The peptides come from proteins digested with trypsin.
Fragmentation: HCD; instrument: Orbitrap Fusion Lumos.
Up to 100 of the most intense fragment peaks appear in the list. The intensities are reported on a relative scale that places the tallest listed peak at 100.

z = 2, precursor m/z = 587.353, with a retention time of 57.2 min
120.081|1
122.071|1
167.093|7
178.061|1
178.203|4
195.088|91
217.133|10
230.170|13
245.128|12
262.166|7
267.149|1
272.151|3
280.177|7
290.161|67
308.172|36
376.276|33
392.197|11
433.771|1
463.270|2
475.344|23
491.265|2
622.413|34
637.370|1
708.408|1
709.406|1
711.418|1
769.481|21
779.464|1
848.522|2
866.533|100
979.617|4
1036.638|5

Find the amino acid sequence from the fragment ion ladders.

Precursor m/z 587.353 at 2+ works out to 1172.691 Da neutral mass.

y series, C-terminal residue first, counted from water plus a proton (19.018):
y1 376.276: +357.258 = K(+229.16)
y2 475.344: +99.068 = V
y3 622.413: +147.069 = F
y4 769.481: +147.068 = F
y5 866.533: +97.052 = P
y6 979.617: +113.084 = L/I
y7 1036.638: +57.021 = G
From the final y ion to the full peptide (MH+): 137.06 = H

The b ions, taken from the N-terminus, build up from a proton (1.007):
b2 195.088: +194.081 = a gap that could be G + H
b3 308.172: +113.084 = L/I

With a calculated mass of 1172.691 Da, HGIPFFVK[TMT6plex] is the matched peptide. The masses do not tell L from I, so that choice is not read from the ladders.

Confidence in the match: confident
Peak identities:
120.081	imm. F
167.093	a2
195.088	b2
217.133	int PF-CO
230.170	tag ion
245.128	int PF
280.177	a3
290.161	b3-H2O
308.172	b3
376.276	y1
392.197	int PFF
433.771	y5^2+
475.344	y2
491.265	int PFFV
622.413	y3
769.481	y4
866.533	y5
979.617	y6
1036.638	y7